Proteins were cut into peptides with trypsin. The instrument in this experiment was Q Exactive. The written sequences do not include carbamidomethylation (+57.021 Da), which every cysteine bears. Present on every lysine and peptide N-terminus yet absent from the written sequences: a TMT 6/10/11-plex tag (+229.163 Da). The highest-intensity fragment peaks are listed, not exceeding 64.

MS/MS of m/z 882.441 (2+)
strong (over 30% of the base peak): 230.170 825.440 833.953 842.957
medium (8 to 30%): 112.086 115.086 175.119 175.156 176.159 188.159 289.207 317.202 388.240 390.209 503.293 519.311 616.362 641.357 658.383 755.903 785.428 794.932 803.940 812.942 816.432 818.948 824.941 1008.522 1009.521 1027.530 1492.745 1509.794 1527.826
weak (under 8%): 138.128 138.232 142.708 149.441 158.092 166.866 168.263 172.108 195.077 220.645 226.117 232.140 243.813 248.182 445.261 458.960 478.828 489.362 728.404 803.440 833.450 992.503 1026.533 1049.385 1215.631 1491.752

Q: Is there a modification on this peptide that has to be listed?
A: Yes, the peptide has phosphorylation on S8.

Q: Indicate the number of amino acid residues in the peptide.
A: Peptide length = 16 residues.

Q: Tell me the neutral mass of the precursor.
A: First m/z − 1.00728, then × 2: 1762.867 Da.

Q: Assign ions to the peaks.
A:
y1 175.119
y2 232.140
y4 390.209
y5 503.293
y7 728.404
y8 785.428
b1 317.202
b2 388.240
b3 445.261
b5 658.383
y1-NH3 158.092
y11-H3PO4 1008.522
b5-NH3 641.357
a1 289.207
parent-H3PO4++ 833.450
immonium R-NH3 112.086
cleaved tag 230.170

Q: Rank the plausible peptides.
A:
1. SAGGRPGS[+79.9663]GPQLGTGR, near certain

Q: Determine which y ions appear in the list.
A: y1, y2, y4, y5, y7 and y8.

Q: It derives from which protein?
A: PDZ domain-containing protein GIPC1 (GIPC1, O14908), residues 225 to 240.

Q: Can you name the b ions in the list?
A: b1, b2, b3 and b5.